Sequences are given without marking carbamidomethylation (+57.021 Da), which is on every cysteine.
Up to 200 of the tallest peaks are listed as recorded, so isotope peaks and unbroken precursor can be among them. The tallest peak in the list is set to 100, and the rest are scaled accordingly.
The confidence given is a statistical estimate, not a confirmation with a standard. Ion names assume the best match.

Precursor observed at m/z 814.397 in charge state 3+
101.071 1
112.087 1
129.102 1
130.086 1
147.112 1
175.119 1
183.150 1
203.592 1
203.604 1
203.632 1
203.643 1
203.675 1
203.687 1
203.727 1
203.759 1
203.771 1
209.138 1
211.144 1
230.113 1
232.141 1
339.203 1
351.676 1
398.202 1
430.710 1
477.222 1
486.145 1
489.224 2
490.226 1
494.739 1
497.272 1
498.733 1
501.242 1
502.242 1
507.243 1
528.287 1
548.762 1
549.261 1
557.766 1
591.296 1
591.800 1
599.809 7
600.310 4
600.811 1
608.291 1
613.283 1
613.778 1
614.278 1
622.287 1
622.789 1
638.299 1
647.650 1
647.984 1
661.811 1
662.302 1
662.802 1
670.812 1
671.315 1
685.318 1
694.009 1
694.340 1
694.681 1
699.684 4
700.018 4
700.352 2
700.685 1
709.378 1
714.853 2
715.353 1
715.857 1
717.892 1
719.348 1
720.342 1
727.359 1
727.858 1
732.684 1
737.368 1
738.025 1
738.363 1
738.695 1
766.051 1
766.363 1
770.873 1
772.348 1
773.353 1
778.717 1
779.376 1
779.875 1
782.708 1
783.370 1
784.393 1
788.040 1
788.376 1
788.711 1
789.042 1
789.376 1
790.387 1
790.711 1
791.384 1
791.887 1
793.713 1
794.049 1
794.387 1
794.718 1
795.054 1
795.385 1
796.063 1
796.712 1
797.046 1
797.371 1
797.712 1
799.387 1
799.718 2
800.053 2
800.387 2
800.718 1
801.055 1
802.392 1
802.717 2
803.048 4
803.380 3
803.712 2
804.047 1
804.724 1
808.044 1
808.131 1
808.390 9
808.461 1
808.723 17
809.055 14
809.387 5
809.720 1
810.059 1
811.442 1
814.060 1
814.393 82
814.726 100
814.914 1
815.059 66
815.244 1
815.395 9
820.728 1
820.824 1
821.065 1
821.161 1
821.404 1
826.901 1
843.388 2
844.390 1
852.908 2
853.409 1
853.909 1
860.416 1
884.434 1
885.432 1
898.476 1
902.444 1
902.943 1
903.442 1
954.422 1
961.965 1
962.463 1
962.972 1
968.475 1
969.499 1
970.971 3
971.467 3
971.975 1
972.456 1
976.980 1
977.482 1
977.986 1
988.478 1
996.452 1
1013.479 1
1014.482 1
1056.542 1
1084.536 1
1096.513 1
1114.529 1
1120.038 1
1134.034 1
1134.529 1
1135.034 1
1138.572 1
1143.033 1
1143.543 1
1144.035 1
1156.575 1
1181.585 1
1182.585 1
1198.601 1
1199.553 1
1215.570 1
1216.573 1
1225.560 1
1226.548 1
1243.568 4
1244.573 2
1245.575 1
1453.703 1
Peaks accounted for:
y1+ +R	175.119
y2+ +G	232.141
y4+ +PC	489.224
y6++ +GR	351.676
y8+ +AS	860.416
y8++	430.710
y9+ +Q	988.478
y9++	494.739
y11+ +PL	1198.601
y11++	599.809
y13++ +TE	714.853
y14++ +E	779.376
y15++ +F	852.908
y16++ +V	902.444
y17++ +H	970.971
y18+++ +R	699.684
y19+++ +D	738.025
b2+ +QT	230.113
b4+ +DR	501.242
b5+ +H	638.299
b6+ +V	737.368
b7+ +F	884.434
b8+ +E	1013.479
b8++	507.243
b9+ +T	1114.529
b9++	557.766
b10+ +E	1243.568
b10++	622.287
b11++ +P	670.812
b12+ +L	1453.703
b12++	727.359
b13++ +Q	791.384
b14++ +A	826.901
b17++ +SGR	976.980
b20++ +PCG	1134.034
y6-NH3+	685.318
y7-NH3+	772.348
y8-NH3+	843.388
y10-NH3+	1084.536
y11-NH3+	1181.585
y11-NH3++	591.296
y17-H2O++	961.965
b6-NH3+	720.342
b8-NH3+	996.452
b8-NH3++	498.733
b9-H2O+	1096.513
b9-H2O++	548.762
b10-H2O+	1225.560
b10-NH3+	1226.548
b10-H2O++	613.283
b11-H2O++	661.811
b11-NH3++	662.302
b17-NH3++	968.475
a1+	101.071
a6+	709.378
a10+	1215.570
p-H2O+++	808.390
p-NH3+++	808.723
p+++	814.393
internal-PL-CO	183.150
internal-PL	211.144
internal-PLQ	339.203
internal-PLQAS	497.272
Imm-R-NH3	112.087
y4+ isotope	490.226
b4+ isotope	502.242
b9-H2O++ isotope	549.261
y11-NH3++ isotope	591.800
y11++ isotope	600.310
y11++ 2nd isotope	600.811
b10++ isotope	622.789
b11-NH3++ isotope	662.802
b11++ isotope	671.315
y18+++ isotope	700.018
y18+++ 2nd isotope	700.352
y18+++ 3rd isotope	700.685
y13++ isotope	715.353
y13++ 2nd isotope	715.857
b12++ isotope	727.858
y19+++ isotope	738.363
y19+++ 2nd isotope	738.695
y7-NH3+ isotope	773.353
y14++ isotope	779.875
b13++ isotope	791.887
p-NH3+++ isotope	809.055
p-NH3+++ 2nd isotope	809.387
p-NH3+++ 3rd isotope	809.720
p+++ isotope	814.726
p+++ 2nd isotope	815.059
p+++ 3rd isotope	815.395
y8-NH3+ isotope	844.390
y15++ isotope	853.409
y15++ 2nd isotope	853.909
b7+ isotope	885.432
y16++ isotope	902.943
y16++ 2nd isotope	903.442
y17-H2O++ isotope	962.463
y17-H2O++ 2nd isotope	962.972
y17++ isotope	971.467
y17++ 2nd isotope	971.975
b17++ isotope	977.482
b17++ 2nd isotope	977.986
b8+ isotope	1014.482
b20++ isotope	1134.529
b20++ 2nd isotope	1135.034
y11-NH3+ isotope	1182.585
a10+ isotope	1216.573
b10+ isotope	1244.573
b10+ 2nd isotope	1245.575
Call: QTDRHVFETEPLQASGRPCGR
P(correct): 99%
Other possibilities: -
Mods: only the fixed ones
Monoisotopic mass: 2440.1666 Da
Share of listed intensity explained: 89%
Cleavages seen: 17 of 20
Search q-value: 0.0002
Protein match: Xin actin-binding repeat-containing protein 1 (XIRP1, Q702N8)
Observed mass: 2440.169 Da
Residues the ladder does not order: Q1-T2, G16-R17, P18-C19

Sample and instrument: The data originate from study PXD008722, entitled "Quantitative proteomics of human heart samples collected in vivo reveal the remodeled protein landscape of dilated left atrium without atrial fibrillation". Sample: Homo sapiens. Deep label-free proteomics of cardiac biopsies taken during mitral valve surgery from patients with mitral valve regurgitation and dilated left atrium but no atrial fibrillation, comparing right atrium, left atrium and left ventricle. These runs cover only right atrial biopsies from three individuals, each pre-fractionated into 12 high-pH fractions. Experimental condition: material: right atrium biopsy; clinical group: mitral valve regurgitation; fraction: 7. The proteins had been digested by trypsin. Acquisition details: instrument Q Exactive, fragmentation HCD.